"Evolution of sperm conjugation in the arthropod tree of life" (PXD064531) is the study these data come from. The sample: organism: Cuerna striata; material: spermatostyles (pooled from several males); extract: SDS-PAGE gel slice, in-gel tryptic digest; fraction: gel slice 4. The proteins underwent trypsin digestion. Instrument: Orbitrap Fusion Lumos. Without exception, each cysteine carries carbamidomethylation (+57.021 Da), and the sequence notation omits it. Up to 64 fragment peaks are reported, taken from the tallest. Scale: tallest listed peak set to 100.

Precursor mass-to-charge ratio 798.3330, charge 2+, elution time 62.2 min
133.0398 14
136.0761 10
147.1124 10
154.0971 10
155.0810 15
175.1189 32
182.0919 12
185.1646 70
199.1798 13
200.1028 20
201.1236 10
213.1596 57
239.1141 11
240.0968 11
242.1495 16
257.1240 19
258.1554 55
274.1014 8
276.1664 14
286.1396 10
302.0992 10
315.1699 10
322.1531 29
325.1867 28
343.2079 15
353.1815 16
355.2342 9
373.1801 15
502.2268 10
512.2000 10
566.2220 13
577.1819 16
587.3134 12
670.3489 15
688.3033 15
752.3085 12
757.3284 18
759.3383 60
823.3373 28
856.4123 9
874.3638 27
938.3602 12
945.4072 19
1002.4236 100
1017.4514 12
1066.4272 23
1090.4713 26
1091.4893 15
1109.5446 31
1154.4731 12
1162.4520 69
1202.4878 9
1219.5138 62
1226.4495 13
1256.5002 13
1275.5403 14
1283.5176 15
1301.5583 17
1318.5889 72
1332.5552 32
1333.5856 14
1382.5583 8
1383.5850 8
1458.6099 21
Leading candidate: QAGLCGADAWEDM(+15.99)R
Confidence: 99%
Modified residues: oxidation on M13; Theoretical neutral mass: 1594.6504 Da; Intensity explained: 48%; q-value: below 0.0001; Observed mass: 1594.651 Da; Order taken from the database: Q1-A2, G6-A7, E11-D12
Identified fragments: {"y1": 175.1189, "b2-H2O": 182.0919, "b2": 200.1028, "b3-H2O": 239.1141, "b3-NH3": 240.0968, "b3": 257.1240, "y2-CH4SO": 258.1554, "y2": 322.1531, "b4-NH3": 353.1815, "y3-CH4SO": 373.1801, "y4-CH4SO": 502.2268, "y4": 566.2220, "y5-CH4SO": 688.3033, "y5": 752.3085, "y6-CH4SO": 759.3383, "y6": 823.3373, "y7-CH4SO": 874.3638, "y7": 938.3602, "y8-CH4SO": 945.4072, "y9-CH4SO": 1002.4236, "y9": 1066.4272, "y10-CH4SO": 1162.4520, "y10": 1226.4495, "b12-H2O": 1256.5002, "y11-CH4SO": 1275.5403, "y12-CH4SO": 1332.5552}